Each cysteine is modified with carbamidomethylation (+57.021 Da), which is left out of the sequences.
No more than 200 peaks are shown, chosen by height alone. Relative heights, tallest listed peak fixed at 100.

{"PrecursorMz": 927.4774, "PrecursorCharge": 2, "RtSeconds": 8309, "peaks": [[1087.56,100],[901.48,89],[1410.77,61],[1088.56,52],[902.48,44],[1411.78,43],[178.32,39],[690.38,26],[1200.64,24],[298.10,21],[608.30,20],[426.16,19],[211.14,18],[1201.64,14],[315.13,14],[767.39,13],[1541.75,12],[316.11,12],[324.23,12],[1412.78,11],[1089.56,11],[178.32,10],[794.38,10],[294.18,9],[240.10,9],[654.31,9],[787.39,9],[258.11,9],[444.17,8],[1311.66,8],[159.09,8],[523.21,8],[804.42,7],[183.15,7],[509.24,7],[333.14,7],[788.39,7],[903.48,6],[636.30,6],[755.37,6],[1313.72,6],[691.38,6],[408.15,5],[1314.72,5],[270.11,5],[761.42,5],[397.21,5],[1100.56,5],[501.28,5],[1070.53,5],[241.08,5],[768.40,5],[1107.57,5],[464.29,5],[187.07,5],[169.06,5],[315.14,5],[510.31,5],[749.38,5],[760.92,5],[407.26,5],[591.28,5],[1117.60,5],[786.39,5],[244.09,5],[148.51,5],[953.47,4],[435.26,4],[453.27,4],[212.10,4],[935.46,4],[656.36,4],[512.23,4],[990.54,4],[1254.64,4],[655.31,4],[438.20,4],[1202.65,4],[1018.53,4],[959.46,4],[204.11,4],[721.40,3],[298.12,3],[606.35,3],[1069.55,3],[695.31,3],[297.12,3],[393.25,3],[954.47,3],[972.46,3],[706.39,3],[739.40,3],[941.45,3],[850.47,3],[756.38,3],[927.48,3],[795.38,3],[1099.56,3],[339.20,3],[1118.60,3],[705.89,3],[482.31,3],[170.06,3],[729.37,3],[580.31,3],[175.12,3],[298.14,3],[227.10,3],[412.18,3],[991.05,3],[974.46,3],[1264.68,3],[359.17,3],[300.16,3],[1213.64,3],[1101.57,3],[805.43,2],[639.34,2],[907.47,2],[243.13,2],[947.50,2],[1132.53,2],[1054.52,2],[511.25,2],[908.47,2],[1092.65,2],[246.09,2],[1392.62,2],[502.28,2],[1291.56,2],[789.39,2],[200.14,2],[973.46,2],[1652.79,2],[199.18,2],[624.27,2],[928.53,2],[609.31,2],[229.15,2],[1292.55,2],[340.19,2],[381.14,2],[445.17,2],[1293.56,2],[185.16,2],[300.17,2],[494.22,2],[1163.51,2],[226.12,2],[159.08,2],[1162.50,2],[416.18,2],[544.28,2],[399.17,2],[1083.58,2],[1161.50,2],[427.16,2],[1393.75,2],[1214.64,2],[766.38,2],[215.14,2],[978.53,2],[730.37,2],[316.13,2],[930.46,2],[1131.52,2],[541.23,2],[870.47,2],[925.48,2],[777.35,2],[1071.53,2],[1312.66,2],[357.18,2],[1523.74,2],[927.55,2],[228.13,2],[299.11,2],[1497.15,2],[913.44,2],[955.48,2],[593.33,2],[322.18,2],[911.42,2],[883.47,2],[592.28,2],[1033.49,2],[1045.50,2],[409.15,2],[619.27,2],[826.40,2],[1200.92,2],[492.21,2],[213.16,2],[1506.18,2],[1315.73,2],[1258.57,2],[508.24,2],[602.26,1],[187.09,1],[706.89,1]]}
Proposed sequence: EGEQPLIWPNPEAVFK 0.99
Mods: none; Molecular formula: C87H128N20O25; Mass error: +2.3 ppm; Intensity explained: 70%; Observed mass: 1852.940 Da; Stretches of unproven order: E1-G2, F15-K16
Identified fragments: 159.08 a2, 159.09 immonium W, 169.06 b2-H2O, 183.15 int PL-CO, 187.07 b2, 211.14 int PL, 212.10 int PN, 226.12 int QP, 227.10 int PE, 240.10 int EQ-H2O, 258.11 int EQ, 294.18 y2, 297.12 int GEQ-H2O, 298.10 b3-H2O, 298.14 int PEA, 299.11 b3-H2O 13C, 300.16 int EAV, 300.17 int IW, 315.13 int GEQ, 316.11 b3, 324.23 int PLI, 339.20 int QPL, 393.25 y3, 397.21 int PEAV, 412.18 int GEQP, 416.18 a4, 426.16 b4-H2O, 427.16 b4-H2O 13C, 438.20 int PNPE, 444.17 b4, 445.17 b4 13C, 464.29 y4, 509.24 int PNPEA, 510.31 int PLIW, 523.21 b5-H2O, 541.23 b5, 544.28 y9++, 593.33 y5, 608.30 int PNPEAV, 609.31 int PNPEAV 13C, 636.30 b6-H2O, 654.31 b6, 655.31 b6 13C, 690.38 y6, 691.38 y6 13C, 705.89 y12++, 706.39 y12++ 13C, 706.89 y12++ 13C2, 721.40 int PLIWPN, 739.40 a7, 749.38 b7-H2O, 760.92 y13-H2O++, 761.42 y13-H2O++ 13C, 767.39 b7, 768.40 b7 13C, 787.39 y7-NH3, 788.39 y7-NH3 13C, 789.39 y7-NH3 13C2, 804.42 y7, 805.43 y7 13C, 883.47 y8-H2O, 901.48 y8, 902.48 y8 13C, 903.48 y8 13C2, 925.48 a8, 927.48 parent++, 935.46 b8-H2O, 953.47 b8, 954.47 b8 13C, 955.48 b8 13C2, 1033.49 b9-NH3, 1069.55 y9-H2O, 1070.53 y9-NH3, 1071.53 y9-NH3 13C, 1087.56 y9, 1088.56 y9 13C, 1089.56 y9 13C2, 1200.64 y10, 1201.64 y10 13C, 1202.65 y10 13C2, 1313.72 y11, 1314.72 y11 13C, 1315.73 y11 13C2, 1393.75 y12-NH3, 1410.77 y12, 1411.78 y12 13C, 1412.78 y12 13C2

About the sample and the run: Recorded for this sample: organism: Homo sapiens; method: Orbitrap Fusion Lumos, trypsin digest, EThcD. The protein sample was treated with trypsin for digestion. The fragments were produced by HCD.